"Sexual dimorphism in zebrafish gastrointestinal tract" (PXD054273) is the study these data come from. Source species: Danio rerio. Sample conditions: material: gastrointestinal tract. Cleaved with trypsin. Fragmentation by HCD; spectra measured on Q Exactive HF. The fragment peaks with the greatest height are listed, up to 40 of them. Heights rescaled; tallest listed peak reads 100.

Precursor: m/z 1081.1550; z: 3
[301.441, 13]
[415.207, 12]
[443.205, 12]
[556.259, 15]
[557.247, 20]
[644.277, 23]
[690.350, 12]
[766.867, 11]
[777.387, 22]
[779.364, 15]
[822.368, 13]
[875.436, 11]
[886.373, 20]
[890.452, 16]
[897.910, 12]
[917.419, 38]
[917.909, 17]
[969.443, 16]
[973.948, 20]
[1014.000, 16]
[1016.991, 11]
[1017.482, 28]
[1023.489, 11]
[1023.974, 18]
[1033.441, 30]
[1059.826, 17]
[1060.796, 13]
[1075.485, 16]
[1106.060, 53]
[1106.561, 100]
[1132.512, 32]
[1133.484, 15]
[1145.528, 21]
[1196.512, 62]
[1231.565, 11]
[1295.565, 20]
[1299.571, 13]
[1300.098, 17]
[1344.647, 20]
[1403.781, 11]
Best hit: FTGHNSPLYQGSKDEGDLVYFNTDYAM[+15.9949]R
Reliability: highly likely
Formula: C143H205N37O48S
Theoretical neutral mass: 3240.4458 Da
Cleavages seen: 12 of 27
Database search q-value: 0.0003
Residues the ladder does not order: F1-H4, P7-Y9, G11-D14, E15-D17, N22-D24, Y25-R28
Peaks accounted for:
[301.441, 13] <?>
[415.207, 12] <a4>
[443.205, 12] <b4>
[556.259, 15] <y4>
[557.247, 20] <b5>
[644.277, 23] <b6>
[690.350, 12] <?>
[766.867, 11] <b14^2+>
[777.387, 22] <?>
[779.364, 15] <?>
[822.368, 13] <b15-H2O^2+>
[875.436, 11] <?>
[886.373, 20] <y7>
[890.452, 16] <?>
[897.910, 12] <?>
[917.419, 38] <b17^2+>
[917.909, 17] <?>
[969.443, 16] <y8-CH4SO>
[973.948, 20] <b18^2+>
[1014.000, 16] <?>
[1016.991, 11] <?>
[1017.482, 28] <b9>
[1023.489, 11] <b19^2+>
[1023.974, 18] <?>
[1033.441, 30] <y8>
[1059.826, 17] <parent-CH4SO^3+>
[1060.796, 13] <?>
[1075.485, 16] <parent-NH3^3+>
[1106.060, 53] <?>
[1106.561, 100] <?>
[1132.512, 32] <y9-CH4SO>
[1133.484, 15] <?>
[1145.528, 21] <b10>
[1196.512, 62] <y9>
[1231.565, 11] <?>
[1295.565, 20] <y10>
[1299.571, 13] <y22^2+>
[1300.098, 17] <?>
[1344.647, 20] <?>
[1403.781, 11] <?>